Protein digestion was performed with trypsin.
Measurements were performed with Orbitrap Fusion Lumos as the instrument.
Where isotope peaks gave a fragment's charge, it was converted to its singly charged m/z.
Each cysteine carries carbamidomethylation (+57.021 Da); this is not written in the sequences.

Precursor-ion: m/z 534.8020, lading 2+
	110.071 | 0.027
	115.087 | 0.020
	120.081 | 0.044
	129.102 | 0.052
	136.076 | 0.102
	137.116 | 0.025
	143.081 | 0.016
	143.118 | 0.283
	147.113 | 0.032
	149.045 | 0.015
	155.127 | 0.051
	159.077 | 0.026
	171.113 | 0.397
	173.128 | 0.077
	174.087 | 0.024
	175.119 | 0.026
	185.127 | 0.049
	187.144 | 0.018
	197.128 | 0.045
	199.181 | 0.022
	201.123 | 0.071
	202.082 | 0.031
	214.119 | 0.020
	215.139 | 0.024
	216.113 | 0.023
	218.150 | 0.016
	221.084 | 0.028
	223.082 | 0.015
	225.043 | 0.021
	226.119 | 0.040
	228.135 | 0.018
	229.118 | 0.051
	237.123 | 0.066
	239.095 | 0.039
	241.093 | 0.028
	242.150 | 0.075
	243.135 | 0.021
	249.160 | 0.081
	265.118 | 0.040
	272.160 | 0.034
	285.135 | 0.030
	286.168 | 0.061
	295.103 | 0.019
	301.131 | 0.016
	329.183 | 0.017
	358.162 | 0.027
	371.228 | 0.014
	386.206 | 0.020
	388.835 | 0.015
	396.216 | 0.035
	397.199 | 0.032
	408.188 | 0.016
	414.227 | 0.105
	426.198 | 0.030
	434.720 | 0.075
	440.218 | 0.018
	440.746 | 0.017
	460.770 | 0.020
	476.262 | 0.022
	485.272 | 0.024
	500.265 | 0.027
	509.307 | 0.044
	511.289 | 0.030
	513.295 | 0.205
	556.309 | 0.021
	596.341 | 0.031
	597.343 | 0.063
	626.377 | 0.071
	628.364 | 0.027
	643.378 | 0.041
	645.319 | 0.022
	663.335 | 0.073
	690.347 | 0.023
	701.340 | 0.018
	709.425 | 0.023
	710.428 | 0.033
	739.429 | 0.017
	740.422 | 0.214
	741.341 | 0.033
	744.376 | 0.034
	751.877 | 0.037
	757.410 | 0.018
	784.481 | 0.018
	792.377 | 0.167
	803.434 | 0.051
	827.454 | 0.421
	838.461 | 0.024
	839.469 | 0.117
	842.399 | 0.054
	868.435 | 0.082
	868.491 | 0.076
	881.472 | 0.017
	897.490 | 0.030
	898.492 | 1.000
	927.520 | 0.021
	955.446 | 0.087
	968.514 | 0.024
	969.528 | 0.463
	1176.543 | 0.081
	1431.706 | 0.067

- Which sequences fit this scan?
  1. VAASNIVQMK[Label:13C(6)15N(2)]	0.99

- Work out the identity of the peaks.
  115.09	int. AA-CO
137.12	y1-H2O
143.08	int. AA
143.12	a2
155.13	y1
159.08	int. AS
171.11	b2
174.09	int. SN-CO
202.08	int. SN
228.14	int. NI
242.15	b3
286.17	y2
329.18	b4
386.21	int. ASNI
396.22	y3-H2O
397.20	y3-NH3
414.23	y3
426.20	b5-NH3
440.75	y8-H2O^2
476.26	y9-H2O^2
485.27	y9^2
513.30	y4
556.31	b6
626.38	y5
740.42	y6
827.45	y7
881.47	y8-NH3
898.49	y8
969.53	y9